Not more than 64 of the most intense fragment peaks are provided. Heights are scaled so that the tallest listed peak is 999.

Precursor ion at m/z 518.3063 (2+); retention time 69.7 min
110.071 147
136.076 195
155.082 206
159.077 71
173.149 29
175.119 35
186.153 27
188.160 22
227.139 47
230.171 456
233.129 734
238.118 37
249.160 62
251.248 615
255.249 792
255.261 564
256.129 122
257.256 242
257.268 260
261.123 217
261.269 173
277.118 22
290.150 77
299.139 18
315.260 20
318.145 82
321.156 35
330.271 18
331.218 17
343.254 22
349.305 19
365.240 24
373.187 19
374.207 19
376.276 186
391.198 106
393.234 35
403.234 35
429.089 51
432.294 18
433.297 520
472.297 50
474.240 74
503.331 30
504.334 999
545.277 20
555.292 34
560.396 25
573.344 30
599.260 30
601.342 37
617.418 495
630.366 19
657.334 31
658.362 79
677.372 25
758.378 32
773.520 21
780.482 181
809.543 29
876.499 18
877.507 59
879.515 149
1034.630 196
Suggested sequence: TGPYLAGK[+229.1629], 0.99
Chemical formula: C45[13C]4H79N10[15N]O13
Error: +1.7 ppm
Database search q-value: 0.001
Measured neutral mass: 1034.598 Da
Stretches of unproven order: T1-G2
Fragment annotation: 376.276 = y1, 433.297 = y2, 504.334 = y3, 617.418 = y4, 780.482 = y5, 159.077 = b2, 256.129 = b3, 238.118 = b3-H2O, 318.145 = int GPY, 374.207 = int PYL, 136.076 = immonium Y, 230.171 = intact tag

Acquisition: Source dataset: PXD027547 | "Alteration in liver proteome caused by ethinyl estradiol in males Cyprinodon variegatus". Taxon: Cyprinodon variegatus. Recorded for this sample: run type: fraction series; material: liver; sex: male; TMT mix: 5 ethinyl estradiol 100 ng/L pools and 5 solvent control (DMSO) pools; time: 7 days exposure. Cleavage enzyme: trypsin. Instrument | LTQ Orbitrap Elite.